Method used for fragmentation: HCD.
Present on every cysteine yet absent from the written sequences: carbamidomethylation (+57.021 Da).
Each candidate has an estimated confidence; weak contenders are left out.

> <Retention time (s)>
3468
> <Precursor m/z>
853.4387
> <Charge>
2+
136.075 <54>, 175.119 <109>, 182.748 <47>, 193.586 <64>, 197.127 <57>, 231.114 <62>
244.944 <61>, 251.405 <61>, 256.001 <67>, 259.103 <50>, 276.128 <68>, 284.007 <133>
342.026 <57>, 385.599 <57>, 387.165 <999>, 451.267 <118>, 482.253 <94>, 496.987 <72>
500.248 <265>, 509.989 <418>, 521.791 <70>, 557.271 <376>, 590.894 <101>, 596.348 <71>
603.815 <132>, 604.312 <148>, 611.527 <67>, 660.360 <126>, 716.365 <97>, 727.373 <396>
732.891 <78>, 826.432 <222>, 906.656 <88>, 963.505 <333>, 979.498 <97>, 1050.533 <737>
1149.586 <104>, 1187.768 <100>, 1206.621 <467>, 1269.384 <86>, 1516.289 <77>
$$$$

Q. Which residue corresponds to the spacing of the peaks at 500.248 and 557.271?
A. A gap of 57.023 fits glycine (G), residue mass 57.021.

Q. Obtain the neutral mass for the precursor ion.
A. 1704.863 Da, from (m/z − 1.00728) × 2.

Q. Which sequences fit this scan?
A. [Gln->pyro-Glu]-QFQLGVSHVFEYIR
Probability: 0.99

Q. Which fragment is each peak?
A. {"b3": 387.165, "y8": 1050.533, "y10": 1206.621, "y5": 727.373, "b5": 557.271, "y7": 963.505, "b4": 500.248, "y6": 826.432, "y10 2+ isotope": 604.312, "y10 2+": 603.815, "y11 2+": 660.360, "y3": 451.267, "y1": 175.119, "y9": 1149.586, "b9": 979.498, "y7 2+": 482.253, "a2": 231.114, "Y immonium": 136.075, "b2": 259.103}

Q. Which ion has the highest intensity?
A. The annotation at m/z 387.165 is b3, which stands for the first 3 residues (QFQ), charge 1+.

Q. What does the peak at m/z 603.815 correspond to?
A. The peak at m/z 603.815 is the ion y10 2+, which here means the last 10 residues (GVSHVFEYIR), charge 2+.

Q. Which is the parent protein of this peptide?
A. Ras suppressor protein 1 (RSU1, Q15404), residues 225 to 238.

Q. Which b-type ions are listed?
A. b2, b3, b4, b5 and b9.